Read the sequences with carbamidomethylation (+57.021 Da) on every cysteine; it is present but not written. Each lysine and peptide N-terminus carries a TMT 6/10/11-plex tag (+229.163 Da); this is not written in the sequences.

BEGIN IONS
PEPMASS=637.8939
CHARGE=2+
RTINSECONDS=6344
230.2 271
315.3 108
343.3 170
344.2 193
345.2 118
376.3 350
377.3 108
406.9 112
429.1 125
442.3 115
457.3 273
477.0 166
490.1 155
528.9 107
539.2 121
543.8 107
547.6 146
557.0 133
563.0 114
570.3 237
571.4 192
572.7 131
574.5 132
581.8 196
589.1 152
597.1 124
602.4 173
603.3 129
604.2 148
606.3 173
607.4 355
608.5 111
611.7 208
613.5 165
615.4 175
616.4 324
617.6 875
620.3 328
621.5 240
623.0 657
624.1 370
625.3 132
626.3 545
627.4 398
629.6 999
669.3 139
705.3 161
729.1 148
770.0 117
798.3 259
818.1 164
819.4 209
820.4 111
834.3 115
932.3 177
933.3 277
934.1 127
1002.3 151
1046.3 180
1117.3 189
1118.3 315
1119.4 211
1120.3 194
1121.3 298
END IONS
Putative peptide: NIIVQFGVR (prob. 0.90)
Chemical formula: C56[13C]4H100N15[15N]O14
Monoisotopic mass: 1273.7709 Da
Matched intensity: 9%
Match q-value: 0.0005
From protein: CCR4-NOT transcription complex subunit 1 (CNOT1, A5YKK6)
Species: Homo sapiens
Observed mass: 1273.773 Da
Order not shown by the fragments: Q5-R9
Explained peaks: 344.2 = b1 | 429.1 = a2 | 457.3 = b2 | 570.3 = b3 | 606.3 = y5 | 669.3 = b4 | 705.3 = y6

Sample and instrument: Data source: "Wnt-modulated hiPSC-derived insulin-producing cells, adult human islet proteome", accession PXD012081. Source organism: Homo sapiens. Conditions of this sample: run type: fraction series; material: hiPSC-derived pancreatic endocrine cells and adult pancreatic islets (mixed in TMT pool); extract: basic pH reversed-phase peptide fraction. Cleaved with trypsin. Acquisition details: instrument Orbitrap Fusion, fragmentation CID. Fragment m/z values are accurate only to about 0.5.